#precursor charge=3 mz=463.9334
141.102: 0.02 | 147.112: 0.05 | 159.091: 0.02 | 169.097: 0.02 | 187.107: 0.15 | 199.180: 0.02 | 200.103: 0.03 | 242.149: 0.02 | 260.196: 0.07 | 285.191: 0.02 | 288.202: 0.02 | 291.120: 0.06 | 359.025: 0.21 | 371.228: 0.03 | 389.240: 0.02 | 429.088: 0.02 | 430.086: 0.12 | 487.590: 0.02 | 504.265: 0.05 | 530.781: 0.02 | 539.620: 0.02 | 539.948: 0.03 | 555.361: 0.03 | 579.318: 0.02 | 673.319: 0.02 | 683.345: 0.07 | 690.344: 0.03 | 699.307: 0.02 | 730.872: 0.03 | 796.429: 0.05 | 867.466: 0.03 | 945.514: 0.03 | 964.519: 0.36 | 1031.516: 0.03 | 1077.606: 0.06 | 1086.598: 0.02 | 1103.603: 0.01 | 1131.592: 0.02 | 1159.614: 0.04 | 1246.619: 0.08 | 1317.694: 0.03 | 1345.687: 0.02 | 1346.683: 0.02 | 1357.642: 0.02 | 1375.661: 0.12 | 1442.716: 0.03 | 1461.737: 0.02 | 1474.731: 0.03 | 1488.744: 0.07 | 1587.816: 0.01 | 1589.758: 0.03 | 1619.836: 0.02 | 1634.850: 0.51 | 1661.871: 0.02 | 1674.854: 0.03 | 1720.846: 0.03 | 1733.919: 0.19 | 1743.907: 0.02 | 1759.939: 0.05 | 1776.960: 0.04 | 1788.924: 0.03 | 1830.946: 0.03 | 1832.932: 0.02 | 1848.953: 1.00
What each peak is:
- 200.103: b3
- 288.202: y2
- 683.345: y5
- 796.429: y6
- 867.466: y7
- 964.519: y8
- 1077.606: y9
Likeliest peptide: AGALLPAIHEQ(deam)LR, probability 85%
Mods: deamidation on Q11
Monoisotopic mass: 1388.7776 Da
Mass error: +0.6 ppm
Matched intensity: 14%
Backbone bonds with an ion: 7 of 12
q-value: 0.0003
From protein: Laminin subunit alpha-5 (LAMA5, O15230)
Location: 2181-2193
Observed mass: 1388.778 Da

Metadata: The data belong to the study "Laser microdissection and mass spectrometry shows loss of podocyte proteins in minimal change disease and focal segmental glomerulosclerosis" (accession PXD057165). Sample organism: Homo sapiens. FFPE kidney sections on PEN slides, deparaffinized; glomeruli laser-microdissected; proteins extracted by heating at 98°C in Tris/zwittergent, reduced with TCEP, alkylated with iodoacetamide, digested with trypsin/LysC; label-free LC-MS/MS on Q Exactive. The sample: material: kidney glomeruli (laser-microdissected, FFPE biopsy); clinical group: membranous nephropathy. The peptides come from proteins digested with trypsin. The mass spectrometer used for acquisition was Q Exactive.